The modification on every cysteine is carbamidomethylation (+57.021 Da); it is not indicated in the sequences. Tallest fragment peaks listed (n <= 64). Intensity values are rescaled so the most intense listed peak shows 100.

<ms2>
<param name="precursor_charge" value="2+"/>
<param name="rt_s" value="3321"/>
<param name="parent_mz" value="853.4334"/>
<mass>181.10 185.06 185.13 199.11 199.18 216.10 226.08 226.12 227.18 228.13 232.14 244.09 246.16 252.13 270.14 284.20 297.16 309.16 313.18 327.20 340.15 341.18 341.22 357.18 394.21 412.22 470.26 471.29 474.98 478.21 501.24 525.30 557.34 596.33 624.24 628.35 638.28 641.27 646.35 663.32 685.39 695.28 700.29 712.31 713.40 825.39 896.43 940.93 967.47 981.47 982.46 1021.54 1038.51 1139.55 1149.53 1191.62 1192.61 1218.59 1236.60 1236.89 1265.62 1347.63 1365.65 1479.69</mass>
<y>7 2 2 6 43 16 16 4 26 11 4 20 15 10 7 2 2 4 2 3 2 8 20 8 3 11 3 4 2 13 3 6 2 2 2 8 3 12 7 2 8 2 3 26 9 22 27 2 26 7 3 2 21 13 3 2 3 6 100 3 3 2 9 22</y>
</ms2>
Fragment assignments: {"478.21": "y4", "641.27": "y5 +Y", "712.31": "y6 +A", "825.39": "y7 +I", "896.43": "y8 +A", "967.47": "y9 +A", "1038.51": "y10 +A", "1139.55": "y11 +T", "1236.60": "y12 +P", "1365.65": "y13 +E", "1479.69": "y14 +N", "227.18": "b2 +II", "341.22": "b3 +N", "470.26": "b4 +E", "624.24": "y5-NH3", "695.28": "y6-NH3", "1218.59": "y12-H2O", "1347.63": "y13-H2O", "199.18": "a2", "181.10": "internal-PT-H2O", "185.13": "internal-AI", "199.11": "internal-PT", "216.10": "internal-NE-CO", "226.08": "internal-NE-H2O", "228.13": "internal-IN", "244.09": "internal-NE", "252.13": "internal-PTA-H2O", "270.14": "internal-PTA", "327.20": "internal-AAAI", "341.18": "internal-PTAA", "357.18": "internal-INE", "412.22": "internal-PTAAA", "525.30": "internal-PTAAAI"}
ID: IINEPTAAAIAYGMDR
Chance of being right: 0.99
Modifications: none | Elemental formula: C74H120N20O24S | Precursor mass error: +1.0 ppm | Matched intensity: 82% | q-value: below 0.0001 | Taxon: Leishmania mexicana | Measured neutral mass: 1704.852 Da | Stretches of unproven order: G13-R16

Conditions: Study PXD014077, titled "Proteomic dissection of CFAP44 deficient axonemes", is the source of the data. The biological source of the sample is Leishmania mexicana MHOM/GT/2001/U1103. Enzyme used for proteolysis: trypsin. Acquisition details: instrument Q Exactive, fragmentation HCD.